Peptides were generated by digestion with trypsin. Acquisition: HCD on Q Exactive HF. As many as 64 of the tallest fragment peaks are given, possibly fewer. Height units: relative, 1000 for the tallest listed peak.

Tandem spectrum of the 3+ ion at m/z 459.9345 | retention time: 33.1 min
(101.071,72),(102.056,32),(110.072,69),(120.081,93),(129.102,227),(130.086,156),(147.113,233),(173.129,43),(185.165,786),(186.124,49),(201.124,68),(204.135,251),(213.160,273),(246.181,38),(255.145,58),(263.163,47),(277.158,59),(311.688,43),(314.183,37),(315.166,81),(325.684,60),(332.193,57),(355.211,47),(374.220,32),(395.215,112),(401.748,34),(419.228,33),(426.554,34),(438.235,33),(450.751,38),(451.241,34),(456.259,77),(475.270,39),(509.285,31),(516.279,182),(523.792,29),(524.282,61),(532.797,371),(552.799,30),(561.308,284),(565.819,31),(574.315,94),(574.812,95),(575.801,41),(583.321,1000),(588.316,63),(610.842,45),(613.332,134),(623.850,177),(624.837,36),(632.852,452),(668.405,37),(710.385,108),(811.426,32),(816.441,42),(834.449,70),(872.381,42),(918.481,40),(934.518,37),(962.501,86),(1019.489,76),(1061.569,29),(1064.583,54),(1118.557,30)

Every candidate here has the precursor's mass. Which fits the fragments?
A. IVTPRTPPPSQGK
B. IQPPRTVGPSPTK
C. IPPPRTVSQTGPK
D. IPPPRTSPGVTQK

A, IVTPRTPPPSQGK.

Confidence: 99%
Peak labels: 101.071 -> imm(Q); 129.102 -> y(1)-18; 130.086 -> y(1)-17; 147.113 -> y(1); 173.129 -> internal VT-28; 185.165 -> a(2); 186.124 -> y(2)-18; 201.124 -> internal VT; 204.135 -> y(2); 213.160 -> b(2); 314.183 -> y(3)-18; 315.166 -> y(3)-17; 332.193 -> y(3); 355.211 -> internal TPR; 419.228 -> y(4); 456.259 -> internal TPRT; 475.270 -> y(9)-18^2+; 516.279 -> y(5); 523.792 -> y(10)-18^2+; 524.282 -> y(10)-17^2+; 532.797 -> y(10)^2+; 574.315 -> y(11)-18^2+; 574.812 -> y(11)-17^2+; 583.321 -> y(11)^2+; 613.332 -> y(6); 623.850 -> y(12)-18^2+; 632.852 -> y(12)^2+; 668.405 -> b(6); 710.385 -> y(7); 811.426 -> y(8); 1064.583 -> y(10)